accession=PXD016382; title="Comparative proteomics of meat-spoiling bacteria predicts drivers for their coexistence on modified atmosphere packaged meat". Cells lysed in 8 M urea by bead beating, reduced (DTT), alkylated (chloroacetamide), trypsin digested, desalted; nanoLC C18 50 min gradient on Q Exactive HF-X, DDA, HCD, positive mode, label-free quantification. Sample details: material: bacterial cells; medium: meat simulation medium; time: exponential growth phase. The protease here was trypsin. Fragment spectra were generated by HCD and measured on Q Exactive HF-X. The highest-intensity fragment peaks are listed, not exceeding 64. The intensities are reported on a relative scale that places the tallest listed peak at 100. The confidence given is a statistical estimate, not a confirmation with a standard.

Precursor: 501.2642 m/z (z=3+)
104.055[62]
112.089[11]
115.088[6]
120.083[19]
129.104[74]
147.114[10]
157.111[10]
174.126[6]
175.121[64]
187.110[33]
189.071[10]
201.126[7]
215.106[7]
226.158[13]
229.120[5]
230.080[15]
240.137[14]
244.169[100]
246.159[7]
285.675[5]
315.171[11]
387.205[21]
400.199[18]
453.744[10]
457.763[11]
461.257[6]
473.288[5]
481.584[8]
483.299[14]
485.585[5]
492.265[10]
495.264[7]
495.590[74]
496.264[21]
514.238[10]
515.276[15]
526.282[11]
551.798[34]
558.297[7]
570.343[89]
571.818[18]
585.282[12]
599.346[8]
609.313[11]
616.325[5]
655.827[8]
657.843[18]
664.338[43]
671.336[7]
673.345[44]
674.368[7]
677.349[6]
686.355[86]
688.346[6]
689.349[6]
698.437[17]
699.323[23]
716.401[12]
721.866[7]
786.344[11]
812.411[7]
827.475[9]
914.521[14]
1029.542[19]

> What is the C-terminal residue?
Arginine, written R.

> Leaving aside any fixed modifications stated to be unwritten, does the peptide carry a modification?
Modifications to report: none.

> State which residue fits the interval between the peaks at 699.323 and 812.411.
The separation is 113.088, consistent with leucine or isoleucine (L/I) at residue mass 113.084.

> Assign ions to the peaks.
y1 at 175.121, y3 at 387.205, y10++ at 551.798, y11++ at 609.313, y12++ at 673.345, b3 at 400.199, b6 at 585.282, b7 at 699.323, b8 at 812.411, b10++ at 558.297, b12++ at 664.338, y1-H2O at 157.111, y4-NH3 at 526.282, b12-NH3++ at 655.827, parent-H2O+++ at 495.264, parent-NH3+++ at 495.590, int DGG at 230.080, imm(R-NH3) at 112.089, imm(F) at 120.083

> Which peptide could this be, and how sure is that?
RQDGGANLFRPDR
Reliability: 99%
Further peaks fit a co-eluting peptide: MGGDIDSEKPGQIR [z=3] - b2 at 189.071, y4 at 473.288, y5 at 570.343, y6 at 698.437, y8 at 914.521, y9 at 1029.542